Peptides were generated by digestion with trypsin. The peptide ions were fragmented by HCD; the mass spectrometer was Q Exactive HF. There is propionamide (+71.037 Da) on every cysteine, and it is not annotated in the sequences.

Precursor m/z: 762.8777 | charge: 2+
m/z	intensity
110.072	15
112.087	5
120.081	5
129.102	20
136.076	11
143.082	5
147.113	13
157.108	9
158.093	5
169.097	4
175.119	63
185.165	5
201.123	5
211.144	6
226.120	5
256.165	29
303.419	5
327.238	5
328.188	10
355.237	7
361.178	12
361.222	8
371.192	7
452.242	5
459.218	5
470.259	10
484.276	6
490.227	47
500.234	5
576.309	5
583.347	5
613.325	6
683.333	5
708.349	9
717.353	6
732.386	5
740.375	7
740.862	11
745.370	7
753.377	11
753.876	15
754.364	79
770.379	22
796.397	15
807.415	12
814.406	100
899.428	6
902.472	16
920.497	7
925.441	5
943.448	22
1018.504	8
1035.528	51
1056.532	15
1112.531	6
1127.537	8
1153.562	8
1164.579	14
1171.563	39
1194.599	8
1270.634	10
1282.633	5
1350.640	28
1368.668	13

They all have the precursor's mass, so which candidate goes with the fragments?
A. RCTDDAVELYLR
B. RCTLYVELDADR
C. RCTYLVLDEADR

C
Matched b and y ions: 4 for A, 8 for B and 11 for C.

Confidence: 0.99
Peak labels:
- y1, 175.119
- y3, 361.178
- y4, 490.227
- y10, 1194.599
- y11, 1368.668
- b5, 708.349
- b6, 807.415
- b7, 920.497
- b8, 1035.528
- b9, 1164.579
- b11, 1350.640
- y1-H2O, 157.108
- y1-NH3, 158.093
- b7-NH3^2, 452.242
- b8-NH3, 1018.504
- parent-H2O^2, 753.876
- parent-NH3^2, 754.364
- VLD internal, 328.188
- immonium R-NH3, 112.087
- immonium Y, 136.076